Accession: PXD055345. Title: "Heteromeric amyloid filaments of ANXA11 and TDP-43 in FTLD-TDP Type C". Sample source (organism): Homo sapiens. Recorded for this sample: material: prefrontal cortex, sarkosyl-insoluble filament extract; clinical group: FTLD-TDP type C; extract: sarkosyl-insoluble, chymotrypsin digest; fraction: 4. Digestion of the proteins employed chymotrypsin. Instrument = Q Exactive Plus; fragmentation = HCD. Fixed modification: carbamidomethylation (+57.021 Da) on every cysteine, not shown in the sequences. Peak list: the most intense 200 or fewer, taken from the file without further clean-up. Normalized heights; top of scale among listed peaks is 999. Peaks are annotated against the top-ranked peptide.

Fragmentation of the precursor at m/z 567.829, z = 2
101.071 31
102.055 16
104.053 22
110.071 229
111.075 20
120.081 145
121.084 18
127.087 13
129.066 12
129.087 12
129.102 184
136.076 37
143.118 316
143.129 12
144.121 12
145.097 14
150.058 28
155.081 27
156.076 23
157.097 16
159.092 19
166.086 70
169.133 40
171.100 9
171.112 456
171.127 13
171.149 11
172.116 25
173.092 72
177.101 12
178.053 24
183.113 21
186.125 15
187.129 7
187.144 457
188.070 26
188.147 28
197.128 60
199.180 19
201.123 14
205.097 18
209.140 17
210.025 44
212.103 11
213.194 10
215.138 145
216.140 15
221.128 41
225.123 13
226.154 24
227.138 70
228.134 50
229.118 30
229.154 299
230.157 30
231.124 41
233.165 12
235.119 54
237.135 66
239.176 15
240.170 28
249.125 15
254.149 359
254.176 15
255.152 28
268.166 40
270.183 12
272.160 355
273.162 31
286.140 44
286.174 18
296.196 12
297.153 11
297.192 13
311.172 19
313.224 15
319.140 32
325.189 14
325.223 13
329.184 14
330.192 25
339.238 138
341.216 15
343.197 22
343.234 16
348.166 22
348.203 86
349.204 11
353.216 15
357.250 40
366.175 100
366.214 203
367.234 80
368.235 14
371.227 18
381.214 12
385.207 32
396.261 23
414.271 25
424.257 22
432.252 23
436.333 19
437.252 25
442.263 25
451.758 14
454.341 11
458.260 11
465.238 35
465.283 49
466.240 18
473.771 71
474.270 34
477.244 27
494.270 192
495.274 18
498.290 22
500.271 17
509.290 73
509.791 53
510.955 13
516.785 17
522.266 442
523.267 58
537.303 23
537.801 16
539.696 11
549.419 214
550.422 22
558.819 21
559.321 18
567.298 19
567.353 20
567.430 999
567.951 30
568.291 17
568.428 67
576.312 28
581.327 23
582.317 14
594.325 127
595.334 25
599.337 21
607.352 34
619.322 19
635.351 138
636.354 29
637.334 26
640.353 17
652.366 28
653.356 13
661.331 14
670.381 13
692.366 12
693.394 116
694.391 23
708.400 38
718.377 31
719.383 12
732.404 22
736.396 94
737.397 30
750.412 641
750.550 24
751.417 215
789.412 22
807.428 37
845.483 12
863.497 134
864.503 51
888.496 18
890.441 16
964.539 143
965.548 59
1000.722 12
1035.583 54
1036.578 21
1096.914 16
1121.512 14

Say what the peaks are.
[(229.154, "y2 +PL"), (366.214, "y3 +H"), (465.283, "y4 +V"), (594.325, "y5 +E"), (693.394, "y6 +V"), (750.412, "y7 +G"), (863.497, "y8 +L"), (432.252, "y8(2+)"), (964.539, "y9 +T"), (1035.583, "y10 +A"), (171.112, "b2 +VA"), (272.160, "b3 +T"), (442.263, "b5 +LG"), (670.381, "b7 +VE"), (348.203, "y3-H2O"), (576.312, "y5-H2O"), (732.404, "y7-H2O"), (845.483, "y8-H2O"), (473.771, "y9-H2O(2+)"), (509.290, "y10-H2O(2+)"), (254.149, "b3-H2O"), (367.234, "b4-H2O"), (424.257, "b5-H2O"), (652.366, "b7-H2O"), (888.496, "b9-H2O"), (143.118, "a2"), (414.271, "a5"), (558.819, "parent-H2O(2+)"), (129.102, "int GV-CO"), (145.097, "int AT-CO"), (155.081, "int AT-H2O"), (157.097, "int GV"), (173.092, "int AT"), (187.144, "int TL-CO"), (197.128, "int TL-H2O"), (201.123, "int VE-CO"), (209.140, "int VH-CO"), (215.138, "int TL"), (229.118, "int VE"), (235.119, "int HP"), (237.135, "int VH"), (268.166, "int ATL-H2O"), (286.140, "int GVE"), (286.174, "int ATL"), (343.197, "int ATLG"), (348.166, "int EVH-H2O"), (366.175, "int EVH"), (371.227, "int TLGV"), (385.207, "int GVEV"), (102.055, "imm E"), (110.071, "imm H"), (111.075, "imm H isotope"), (144.121, "a2 isotope"), (172.116, "b2 isotope"), (188.147, "int TL-CO isotope"), (216.140, "int TL isotope"), (230.157, "y2 isotope"), (255.152, "b3-H2O isotope"), (273.162, "b3 isotope"), (349.204, "y3-H2O isotope"), (368.235, "b4-H2O isotope"), (474.270, "y9-H2O(2+) isotope"), (509.791, "y10-H2O(2+) isotope"), (559.321, "parent-H2O(2+) isotope"), (595.334, "y5 isotope"), (694.391, "y6 isotope"), (751.417, "y7 isotope"), (864.503, "y8 isotope"), (965.548, "y9 isotope"), (1036.578, "y10 isotope")]

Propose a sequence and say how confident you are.
VATLGVEVHPL (99%)

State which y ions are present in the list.
y2, y3, y4, y5, y6, y7, y8, y9 and y10.

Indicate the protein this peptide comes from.
GTP-binding nuclear protein Ran (RAN, P62826), residues 40 to 50.

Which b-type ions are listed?
b2, b3, b5 and b7.

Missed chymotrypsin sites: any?
The sequence shows 1: after L4.